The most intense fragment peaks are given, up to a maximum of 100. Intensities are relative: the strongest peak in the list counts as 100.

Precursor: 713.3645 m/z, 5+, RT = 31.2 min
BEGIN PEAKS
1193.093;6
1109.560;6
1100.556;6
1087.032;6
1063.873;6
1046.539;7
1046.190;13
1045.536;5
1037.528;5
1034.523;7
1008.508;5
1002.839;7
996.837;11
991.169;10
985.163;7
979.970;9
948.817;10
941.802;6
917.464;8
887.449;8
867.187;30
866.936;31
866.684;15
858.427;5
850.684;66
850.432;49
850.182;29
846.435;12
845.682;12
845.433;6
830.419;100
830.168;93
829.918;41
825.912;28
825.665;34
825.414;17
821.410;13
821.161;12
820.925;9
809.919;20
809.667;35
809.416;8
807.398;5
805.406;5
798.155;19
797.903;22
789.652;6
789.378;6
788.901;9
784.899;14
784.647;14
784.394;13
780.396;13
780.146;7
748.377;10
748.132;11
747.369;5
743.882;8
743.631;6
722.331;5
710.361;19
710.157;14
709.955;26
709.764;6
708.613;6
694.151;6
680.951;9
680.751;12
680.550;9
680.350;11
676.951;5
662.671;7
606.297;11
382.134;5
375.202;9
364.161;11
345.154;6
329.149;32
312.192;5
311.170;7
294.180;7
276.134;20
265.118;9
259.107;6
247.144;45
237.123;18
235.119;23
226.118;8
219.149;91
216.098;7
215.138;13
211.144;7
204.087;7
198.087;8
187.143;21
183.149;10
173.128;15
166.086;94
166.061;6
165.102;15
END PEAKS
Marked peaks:
166.086 → y1 +F
329.149 → y2 +Y
797.903 → y13^2
979.970 → y16^2 +SNY
1087.032 → y18^2 +TL
996.837 → y25^3
1034.523 → y26^3 +L
247.144 → b2 +VF
375.202 → b3 +Q
809.416 → b7
788.901 → y13-H2O^2
789.378 → y13-NH3^2
219.149 → a2
709.764 → parent-H2O^5
709.955 → parent-NH3^5
294.180 → internal PLT-H2O
312.192 → internal PLT
364.161 → internal PHE
382.134 → internal HDE
606.297 → internal PHENK
710.157 → parent-NH3^5+i
710.361 → parent-NH3^5+2i
Candidate peptides:
- VFQSLPHENKPLTLSNYQTNKAKHDELTYF - probable
Modified residues: none
Theoretical neutral mass: 3561.7892 Da
Share of listed intensity explained: 28%
Backbone bonds with an ion: 10 of 29
Measured neutral mass: 3561.786 Da
Order not fixed by the main ion series: V1-F2, P6-H7, E8-L12, T13-L14, S15-Y17, Q18-T28

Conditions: Peptides were produced with trypsin as the protease. These are HCD spectra.